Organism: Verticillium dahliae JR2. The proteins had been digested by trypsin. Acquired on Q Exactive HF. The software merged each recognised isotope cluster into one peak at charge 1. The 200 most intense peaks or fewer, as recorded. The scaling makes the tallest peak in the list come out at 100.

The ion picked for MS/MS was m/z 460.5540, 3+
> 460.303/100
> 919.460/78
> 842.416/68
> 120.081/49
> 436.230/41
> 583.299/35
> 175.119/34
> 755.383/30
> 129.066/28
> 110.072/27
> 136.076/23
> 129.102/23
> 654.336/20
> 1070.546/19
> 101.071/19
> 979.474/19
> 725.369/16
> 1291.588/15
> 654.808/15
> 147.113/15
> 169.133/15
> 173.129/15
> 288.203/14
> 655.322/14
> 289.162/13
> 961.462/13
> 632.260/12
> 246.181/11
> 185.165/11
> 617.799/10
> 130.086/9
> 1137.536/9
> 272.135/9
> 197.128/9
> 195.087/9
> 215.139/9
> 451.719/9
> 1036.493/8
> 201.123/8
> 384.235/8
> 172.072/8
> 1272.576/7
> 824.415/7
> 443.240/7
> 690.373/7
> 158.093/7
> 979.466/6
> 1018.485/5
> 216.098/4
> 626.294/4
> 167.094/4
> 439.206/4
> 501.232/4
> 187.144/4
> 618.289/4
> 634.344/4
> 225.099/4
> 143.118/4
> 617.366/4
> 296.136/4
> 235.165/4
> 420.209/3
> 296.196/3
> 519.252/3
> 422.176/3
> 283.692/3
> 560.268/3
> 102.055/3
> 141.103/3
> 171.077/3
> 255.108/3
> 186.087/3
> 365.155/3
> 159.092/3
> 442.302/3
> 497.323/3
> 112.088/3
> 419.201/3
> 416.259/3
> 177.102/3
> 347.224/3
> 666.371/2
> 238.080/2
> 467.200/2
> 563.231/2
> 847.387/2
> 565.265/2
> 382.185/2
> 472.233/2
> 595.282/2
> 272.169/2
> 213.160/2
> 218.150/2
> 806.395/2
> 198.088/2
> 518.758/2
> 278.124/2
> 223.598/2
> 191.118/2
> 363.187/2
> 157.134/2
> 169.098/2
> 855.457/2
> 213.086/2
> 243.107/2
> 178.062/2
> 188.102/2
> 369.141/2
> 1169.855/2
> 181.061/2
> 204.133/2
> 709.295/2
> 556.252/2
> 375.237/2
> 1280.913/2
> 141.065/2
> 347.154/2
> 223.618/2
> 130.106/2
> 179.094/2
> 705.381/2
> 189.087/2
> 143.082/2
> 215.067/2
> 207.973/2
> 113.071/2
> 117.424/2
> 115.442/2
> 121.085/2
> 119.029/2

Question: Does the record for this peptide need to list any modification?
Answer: The answer is no.

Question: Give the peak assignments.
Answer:
- 101.071: a2
- 110.072: imm H
- 112.088: imm R-NH3
- 120.081: imm F
- 121.085: imm F iso1
- 129.066: b2
- 158.093: y1-NH3
- 167.094: int(GH-CO)
- 171.077: int(ST-H2O)
- 172.072: int(GN)
- 175.119: y1
- 188.102: int(NT-CO)
- 189.087: int(ST)
- 195.087: int(GH)
- 198.088: int(NT-H2O)
- 216.098: int(NT)
- 225.099: b3-H2O
- 243.107: b3
- 272.135: y2-NH3
- 278.124: int(TGH-H2O)
- 289.162: y2
- 296.136: int(TGH)
- 419.201: y3-NH3
- 436.230: y3
- 560.268: y10-H2O 2+
- 583.299: y4
- 626.294: y11 2+
- 654.336: y5
- 654.808: y12 2+
- 709.295: b8-NH3
- 755.383: y6
- 842.416: y7
- 961.462: y8-H2O
- 979.474: y8
- 1018.485: y9-H2O
- 1036.493: y9
- 1137.536: y10
- 1291.588: y12-NH3

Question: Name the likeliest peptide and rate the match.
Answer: AGNTGHSTAFFNR (99%)

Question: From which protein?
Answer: ATP-dependent RNA helicase DED1 (BJF96_g1382, A0AA44WPX7), residues 556 to 568 (other genes whose proteins hold it: 1).

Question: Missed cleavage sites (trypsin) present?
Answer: There are none.